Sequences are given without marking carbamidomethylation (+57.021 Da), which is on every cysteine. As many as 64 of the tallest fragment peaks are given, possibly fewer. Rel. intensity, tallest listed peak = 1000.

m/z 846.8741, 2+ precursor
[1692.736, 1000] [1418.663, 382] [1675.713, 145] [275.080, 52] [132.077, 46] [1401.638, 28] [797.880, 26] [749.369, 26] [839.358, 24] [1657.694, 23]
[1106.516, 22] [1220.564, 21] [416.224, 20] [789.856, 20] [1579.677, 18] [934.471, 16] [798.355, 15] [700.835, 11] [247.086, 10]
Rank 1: NCPTNGDKNFESGPR (confidence 90%)
PTMs: only the fixed ones | Formula: C68H105N23O26S | Monoisotopic mass: 1691.7322 Da | Precursor mass error: +0.9 ppm | Bond coverage: 6 of 14 | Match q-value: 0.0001 | Protein: E3 ubiquitin-protein ligase RBBP6 (RBBP6, Q7Z6E9) | Position in protein: 173-187 | Species: Homo sapiens | Order not shown by the fragments: P3-T4, G6-D7, K8-E11, S12-R15
Fragment ions:
416.224 y4
934.471 y8
1106.516 y10
1220.564 y11
1418.663 y13
789.856 y14 2+
275.080 b2
1401.638 y13-NH3
700.835 y13-H2O 2+
247.086 a2
1692.736 precursor

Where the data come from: Species: Homo sapiens. Sample details: strain: HCT116; material: cells; treatment: DSP crosslinking; extract: immunoprecipitation, on-bead tryptic digest. enzyme=trypsin. The data come from Q Exactive Plus. The software merged each recognised isotope cluster into one peak at charge 1.